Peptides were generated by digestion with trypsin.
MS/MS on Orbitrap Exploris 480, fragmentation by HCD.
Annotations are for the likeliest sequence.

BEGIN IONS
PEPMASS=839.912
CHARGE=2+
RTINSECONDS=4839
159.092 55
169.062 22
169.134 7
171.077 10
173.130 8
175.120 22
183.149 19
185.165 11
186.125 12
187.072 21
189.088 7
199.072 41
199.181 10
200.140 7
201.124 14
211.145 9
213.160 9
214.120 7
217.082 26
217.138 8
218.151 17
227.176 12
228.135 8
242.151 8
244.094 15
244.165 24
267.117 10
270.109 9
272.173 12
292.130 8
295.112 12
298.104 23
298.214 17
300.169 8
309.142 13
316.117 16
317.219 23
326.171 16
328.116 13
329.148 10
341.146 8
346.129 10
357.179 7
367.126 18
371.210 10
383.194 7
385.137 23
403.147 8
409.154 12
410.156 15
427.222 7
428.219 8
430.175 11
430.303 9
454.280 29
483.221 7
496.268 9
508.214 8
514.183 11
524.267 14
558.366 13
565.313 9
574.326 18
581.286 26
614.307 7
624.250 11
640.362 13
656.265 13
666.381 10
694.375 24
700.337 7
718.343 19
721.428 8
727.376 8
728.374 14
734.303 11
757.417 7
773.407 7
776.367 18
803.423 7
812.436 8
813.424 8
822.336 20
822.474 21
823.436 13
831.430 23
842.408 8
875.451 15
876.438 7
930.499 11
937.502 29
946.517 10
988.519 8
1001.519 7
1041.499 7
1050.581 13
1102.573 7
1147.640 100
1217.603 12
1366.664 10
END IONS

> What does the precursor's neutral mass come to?
The value is 1677.809 Da, the product of (m/z − 1.00728) and 2.

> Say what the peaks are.
169.062: b2-18, 187.072: b2, 200.140: y2-18, 201.124: y2-17, 218.151: y2, 242.151: GAI internal, 292.130: YGA internal, 298.104: b3-18, 316.117: b3, 317.219: y3, 326.171: PLD internal, 385.137: b4-18, 403.147: b4, 427.222: SEPL internal, 430.303: y4, 514.183: b5-18, 558.366: y6, 565.313: y11-18^2, 574.326: y11^2, 721.428: y7, 822.474: y8, 937.502: y9, 1050.581: y10, 1147.640: y11

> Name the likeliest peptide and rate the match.
1. EGESEPLDTYGAIVAK, secure, 99%

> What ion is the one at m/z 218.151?
Identity of m/z 218.151: y2 - the last 2 residues (AK), charge 1+.